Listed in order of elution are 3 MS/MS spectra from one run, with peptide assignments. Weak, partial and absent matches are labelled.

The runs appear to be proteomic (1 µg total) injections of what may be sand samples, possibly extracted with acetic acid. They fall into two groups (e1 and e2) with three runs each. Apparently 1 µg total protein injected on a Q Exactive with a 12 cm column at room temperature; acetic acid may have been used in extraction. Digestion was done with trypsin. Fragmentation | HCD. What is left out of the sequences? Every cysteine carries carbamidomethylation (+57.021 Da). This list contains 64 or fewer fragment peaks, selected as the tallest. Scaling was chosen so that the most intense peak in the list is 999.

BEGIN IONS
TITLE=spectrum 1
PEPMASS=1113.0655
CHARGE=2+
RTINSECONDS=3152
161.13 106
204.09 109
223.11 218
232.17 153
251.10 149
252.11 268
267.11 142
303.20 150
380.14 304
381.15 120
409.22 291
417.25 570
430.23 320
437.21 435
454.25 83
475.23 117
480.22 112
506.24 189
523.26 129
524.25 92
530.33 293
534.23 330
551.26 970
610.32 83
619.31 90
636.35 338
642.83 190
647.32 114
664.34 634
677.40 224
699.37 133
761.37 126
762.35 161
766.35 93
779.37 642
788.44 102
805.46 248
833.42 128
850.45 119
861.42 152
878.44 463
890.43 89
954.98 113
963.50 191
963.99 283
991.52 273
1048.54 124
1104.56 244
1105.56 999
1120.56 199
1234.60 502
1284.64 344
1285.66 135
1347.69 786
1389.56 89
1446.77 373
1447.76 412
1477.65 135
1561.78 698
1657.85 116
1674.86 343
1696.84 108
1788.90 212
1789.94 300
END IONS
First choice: LGEHNIEVLEGNEQFINAAK (prob. 0.60)
Identified fragments: 1561.78 = y14; 1674.86 = y15; 1788.90 = y16; 437.21 = b4; 551.26 = b5; 664.34 = b6; 1657.85 = y15-NH3; 954.98 = y17-NH3(2+); 534.23 = b5-NH3; 647.32 = b6-NH3; 409.22 = a4; 523.26 = a5; 636.35 = a6; 381.15 = internal EHN

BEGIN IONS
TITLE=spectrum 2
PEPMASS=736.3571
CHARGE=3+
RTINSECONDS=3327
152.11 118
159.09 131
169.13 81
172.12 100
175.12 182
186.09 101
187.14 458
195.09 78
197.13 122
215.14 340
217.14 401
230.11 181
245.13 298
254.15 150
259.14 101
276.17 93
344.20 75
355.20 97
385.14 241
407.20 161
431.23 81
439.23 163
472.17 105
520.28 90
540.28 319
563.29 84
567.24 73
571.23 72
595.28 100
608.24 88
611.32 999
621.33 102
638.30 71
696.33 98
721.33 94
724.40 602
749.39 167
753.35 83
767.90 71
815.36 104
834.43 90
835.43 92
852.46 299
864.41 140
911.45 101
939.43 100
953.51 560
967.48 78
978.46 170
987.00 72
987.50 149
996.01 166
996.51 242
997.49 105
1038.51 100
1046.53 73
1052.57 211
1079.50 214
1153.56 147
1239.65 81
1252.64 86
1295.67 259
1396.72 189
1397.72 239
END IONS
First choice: MLVSPDGDVTITNDGATIMEK (prob. 0.99)
Elemental formula: C92H155N23O35S2
Calculated monoisotopic mass: 2206.0497 Da
Explained intensity: 19%
Identified fragments: 407.20 = y3; 520.28 = y4; 621.33 = y5; 749.39 = y7; 864.41 = y8; 978.46 = y9; 1079.50 = y10; 1038.51 = y20(2+); 245.13 = b2; 344.20 = b3; 431.23 = b4; 815.36 = b8; 217.14 = a2
Probable co-eluting peptide: LTGTLEGHTGWVTQIATYTR, charge 3, m/z 735.72; its peaks: 175.12 = y1; 215.14 = b2; 276.17 = y2; 439.23 = y3; 540.28 = y4; 611.32 = y5; 724.40 = y6; 852.46 = y7; 953.51 = y8; 967.48 = b10; 1052.57 = y9; 1153.56 = b11; 1252.64 = b12; 1295.67 = y11; 1396.72 = y12

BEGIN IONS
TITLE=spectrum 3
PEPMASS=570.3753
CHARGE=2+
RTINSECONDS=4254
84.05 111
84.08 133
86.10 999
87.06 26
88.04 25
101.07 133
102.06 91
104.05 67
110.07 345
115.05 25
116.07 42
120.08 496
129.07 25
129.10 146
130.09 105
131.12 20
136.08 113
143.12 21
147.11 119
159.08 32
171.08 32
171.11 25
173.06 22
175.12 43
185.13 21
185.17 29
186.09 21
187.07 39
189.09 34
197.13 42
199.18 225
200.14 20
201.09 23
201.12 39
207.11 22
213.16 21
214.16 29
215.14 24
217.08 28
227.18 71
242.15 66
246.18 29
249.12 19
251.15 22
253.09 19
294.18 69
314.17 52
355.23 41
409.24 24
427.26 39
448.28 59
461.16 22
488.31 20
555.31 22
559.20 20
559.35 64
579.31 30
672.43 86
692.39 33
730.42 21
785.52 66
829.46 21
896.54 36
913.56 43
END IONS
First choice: ILQILAEIVK (prob. 0.99)
Elemental formula: C54H98N12O14
Calculated monoisotopic mass: 1138.7325 Da
Explained intensity: 59%
Identified fragments: 147.11 = y1; 246.18 = y2; 488.31 = y4; 559.35 = y5; 672.43 = y6; 785.52 = y7; 913.56 = y8; 227.18 = b2; 355.23 = b3; 129.10 = y1-H2O; 130.09 = y1-NH3; 896.54 = y8-NH3; 448.28 = y8-H2O(2+); 199.18 = a2; 185.13 = internal LA; 185.17 = internal IV-CO; 201.09 = internal AE; 213.16 = internal IV; 214.16 = internal LQ-CO; 242.15 = internal LQ; 314.17 = internal LAE; 427.26 = internal ILAE; 84.05 = imm. E-H2O; 84.08 = imm. K-NH3; 86.10 = imm. L/I; 101.07 = imm. Q; 102.06 = imm. E